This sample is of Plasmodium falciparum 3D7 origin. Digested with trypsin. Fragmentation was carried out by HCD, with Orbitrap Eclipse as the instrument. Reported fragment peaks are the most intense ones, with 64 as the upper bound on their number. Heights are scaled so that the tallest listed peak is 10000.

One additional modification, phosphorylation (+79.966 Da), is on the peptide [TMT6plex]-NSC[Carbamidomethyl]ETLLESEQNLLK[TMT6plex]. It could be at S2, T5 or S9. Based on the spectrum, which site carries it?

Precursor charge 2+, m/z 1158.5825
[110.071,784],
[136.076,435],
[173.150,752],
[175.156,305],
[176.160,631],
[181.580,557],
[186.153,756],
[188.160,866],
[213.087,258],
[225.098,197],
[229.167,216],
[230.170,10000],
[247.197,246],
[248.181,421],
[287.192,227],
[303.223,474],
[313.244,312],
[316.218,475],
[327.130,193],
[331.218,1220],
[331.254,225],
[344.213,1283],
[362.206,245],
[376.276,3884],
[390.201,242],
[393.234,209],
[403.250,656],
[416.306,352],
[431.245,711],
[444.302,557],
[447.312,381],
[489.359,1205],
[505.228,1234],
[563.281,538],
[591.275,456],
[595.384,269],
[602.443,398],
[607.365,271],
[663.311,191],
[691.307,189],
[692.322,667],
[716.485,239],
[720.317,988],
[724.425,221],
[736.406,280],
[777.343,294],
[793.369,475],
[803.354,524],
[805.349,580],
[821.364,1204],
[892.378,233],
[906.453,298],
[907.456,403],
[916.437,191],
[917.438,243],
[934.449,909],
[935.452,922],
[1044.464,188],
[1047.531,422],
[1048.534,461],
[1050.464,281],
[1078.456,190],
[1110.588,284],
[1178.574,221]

Judged by b_5 at 821.364 and b_7 at 1047.531, the fit is to S9 and not to T5. The site that agrees with b_4 at 720.317, b_5 at 821.364 and b_6 at 934.449 is S9 and not S2. The site of modification is S9; the peptide is [TMT6plex]-NSC[Carbamidomethyl]ETLLES[Phospho]EQNLLK[TMT6plex].

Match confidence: 99%
Assigned peaks: 230.170: cleaved tag, 316.218: a_1, 344.213: b_1, 376.276: y_1, 403.250: a_2, 431.245: b_2, 489.359: y_2, 563.281: a_3, 591.275: b_3, 602.443: y_3, 692.322: a_4, 716.485: y_4, 720.317: b_4, 793.369: a_5, 803.354: b_5-18, 821.364: b_5, 906.453: a_6, 916.437: b_6-18, 934.449: b_6, 935.452: b_6 iso1, 1047.531: b_7, 1048.534: b_7 iso1